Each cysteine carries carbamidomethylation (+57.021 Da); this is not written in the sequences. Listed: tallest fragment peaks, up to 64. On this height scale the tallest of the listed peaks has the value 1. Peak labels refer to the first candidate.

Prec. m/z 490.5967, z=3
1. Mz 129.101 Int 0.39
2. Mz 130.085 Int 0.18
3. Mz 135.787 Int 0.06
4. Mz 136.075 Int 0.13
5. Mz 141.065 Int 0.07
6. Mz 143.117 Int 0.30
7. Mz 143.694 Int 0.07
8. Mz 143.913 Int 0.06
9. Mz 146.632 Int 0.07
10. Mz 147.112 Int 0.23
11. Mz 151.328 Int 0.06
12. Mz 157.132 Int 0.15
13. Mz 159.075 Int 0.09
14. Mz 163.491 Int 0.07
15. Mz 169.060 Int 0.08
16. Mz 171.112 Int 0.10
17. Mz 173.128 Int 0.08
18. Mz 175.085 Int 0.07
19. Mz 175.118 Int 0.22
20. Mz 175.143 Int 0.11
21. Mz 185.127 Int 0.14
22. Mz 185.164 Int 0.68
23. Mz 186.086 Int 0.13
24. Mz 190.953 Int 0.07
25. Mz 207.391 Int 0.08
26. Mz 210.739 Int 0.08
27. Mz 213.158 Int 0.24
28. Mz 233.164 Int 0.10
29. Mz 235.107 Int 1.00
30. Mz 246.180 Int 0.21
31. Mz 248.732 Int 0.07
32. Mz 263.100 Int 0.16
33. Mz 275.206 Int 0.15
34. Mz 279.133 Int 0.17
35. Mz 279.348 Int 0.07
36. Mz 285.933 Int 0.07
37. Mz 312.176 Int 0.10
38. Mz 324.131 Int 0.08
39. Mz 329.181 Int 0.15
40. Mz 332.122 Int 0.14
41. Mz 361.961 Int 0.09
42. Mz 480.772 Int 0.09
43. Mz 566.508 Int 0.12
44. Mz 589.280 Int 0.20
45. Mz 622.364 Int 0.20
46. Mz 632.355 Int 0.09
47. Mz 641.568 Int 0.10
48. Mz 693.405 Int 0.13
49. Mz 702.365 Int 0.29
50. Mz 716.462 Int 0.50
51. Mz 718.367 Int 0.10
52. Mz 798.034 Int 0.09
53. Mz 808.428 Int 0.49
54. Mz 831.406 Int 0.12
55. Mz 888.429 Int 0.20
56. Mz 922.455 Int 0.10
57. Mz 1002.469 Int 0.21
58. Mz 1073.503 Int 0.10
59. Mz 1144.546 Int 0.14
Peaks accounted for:
175.118,y(1) +R
312.176,y(2) +H
589.280,y(4) +YN
702.365,y(5) +I
831.406,y(6) +E
888.429,y(7) +G
1002.469,y(8) +N
1073.503,y(9) +A
1144.546,y(10) +A
213.158,b(2) +LV
185.164,a(2)
136.075,immonium Y
Sequence: LVLAANGEIYNHR (99%)
PTMs: none
Mass error: -7.1 ppm
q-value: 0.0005
Taxon: Flavobacterium johnsoniae
Residues whose order the peaks leave open: L1-V2, Y10-N11

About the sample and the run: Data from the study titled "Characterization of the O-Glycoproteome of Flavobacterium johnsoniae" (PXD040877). Derived from Flavobacterium johnsoniae UW101. Sample conditions: strain: UW101; material: soluble fraction; extract: SDS-PAGE gel bands, trypsin digest. Enzymatic digestion was performed using trypsin. Recorded on Orbitrap Fusion Lumos.